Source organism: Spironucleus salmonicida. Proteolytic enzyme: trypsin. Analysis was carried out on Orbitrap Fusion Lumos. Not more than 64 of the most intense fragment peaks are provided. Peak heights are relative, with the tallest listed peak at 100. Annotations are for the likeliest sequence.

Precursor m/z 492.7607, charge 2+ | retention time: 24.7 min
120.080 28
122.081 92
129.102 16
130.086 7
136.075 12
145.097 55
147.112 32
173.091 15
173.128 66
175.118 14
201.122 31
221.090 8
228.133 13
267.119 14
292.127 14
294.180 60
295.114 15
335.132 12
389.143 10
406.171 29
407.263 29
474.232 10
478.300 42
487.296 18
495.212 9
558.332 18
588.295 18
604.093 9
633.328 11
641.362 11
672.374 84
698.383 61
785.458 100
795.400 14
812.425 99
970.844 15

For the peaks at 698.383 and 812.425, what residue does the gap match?
With a residue mass of 114.043, asparagine (N) matches the gap of 114.042.

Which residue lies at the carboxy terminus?
Lysine (K).

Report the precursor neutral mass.
Applying (m/z − 1.00728) × 2 yields 983.507 Da.

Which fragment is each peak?
147.112 y(1), 294.180 y(2), 407.263 y(3), 478.300 y(4), 641.362 y(5), 698.383 y(6), 812.425 y(7), 173.091 b(2), 129.102 y(1)-H2O, 130.086 y(1)-NH3, 795.400 y(7)-NH3, 145.097 a(2), 221.090 internal GY, 292.127 internal GYA, 335.132 internal NGY, 406.171 internal NGYA, 120.080 immonium F, 136.075 immonium Y

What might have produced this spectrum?
ATNGYALFK
Confidence in the match: 99%

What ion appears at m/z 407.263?
The peak at m/z 407.263 comes from y(3), that is, the last 3 residues (LFK), charge 1+.

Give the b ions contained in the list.
b2.

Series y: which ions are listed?
y1, y2, y3, y4, y5, y6 and y7.

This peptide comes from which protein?
Uncharacterized protein (SS50377_14761, V6LLV6), residues 178 to 186.